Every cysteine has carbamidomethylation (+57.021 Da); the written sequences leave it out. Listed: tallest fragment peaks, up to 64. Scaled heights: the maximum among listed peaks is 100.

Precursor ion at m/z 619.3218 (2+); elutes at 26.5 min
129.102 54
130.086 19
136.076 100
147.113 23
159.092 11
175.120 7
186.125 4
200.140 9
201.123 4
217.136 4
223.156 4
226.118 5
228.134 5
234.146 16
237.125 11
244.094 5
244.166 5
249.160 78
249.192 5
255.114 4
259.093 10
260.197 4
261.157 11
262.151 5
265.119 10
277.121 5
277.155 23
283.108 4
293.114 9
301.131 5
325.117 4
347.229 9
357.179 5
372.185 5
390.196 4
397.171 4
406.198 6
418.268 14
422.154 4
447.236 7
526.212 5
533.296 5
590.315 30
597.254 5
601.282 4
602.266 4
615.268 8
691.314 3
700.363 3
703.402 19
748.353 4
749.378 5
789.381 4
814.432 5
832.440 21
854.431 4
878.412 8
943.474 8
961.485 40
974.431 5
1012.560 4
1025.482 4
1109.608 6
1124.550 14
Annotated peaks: 147.113 is y(1) +K | 234.146 is y(2) +S | 347.229 is y(3) +I | 418.268 is y(4) +A | 533.296 is y(5) +D | 590.315 is y(6) +G | 703.402 is y(7) +L | 832.440 is y(8) +E | 961.485 is y(9) +E | 1124.550 is y(10) +Y | 277.155 is b(2) +LY | 406.198 is b(3) +E | 129.102 is y(1)-H2O | 130.086 is y(1)-NH3 | 814.432 is y(8)-H2O | 943.474 is y(9)-H2O | 249.160 is a(2) | 201.123 is int(IS) | 244.094 is int(GDA) | 259.093 is int(EE) | 265.119 is int(YE-CO) | 293.114 is int(YE) | 357.179 is int(LGDA) | 422.154 is int(YEE) | 136.076 is imm Y
Top hit: LYEELGDAISK (prob. 99%)
Precursor mass error: +4.2 ppm | Backbone bonds with an ion: 10 of 10 | Measured neutral mass: 1236.629 Da | Residues whose order the peaks leave open: none

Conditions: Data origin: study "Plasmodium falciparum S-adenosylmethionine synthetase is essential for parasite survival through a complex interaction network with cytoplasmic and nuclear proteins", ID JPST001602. Recorded for this sample: organism: Plasmodium falciparum; strain: NF54; extract: streptavidin pull-down of biotinylated proteins; method: nanoLC-MS/MS Orbitrap Exploris 480 DDA positive mode. Cleavage enzyme: trypsin. These are HCD spectra.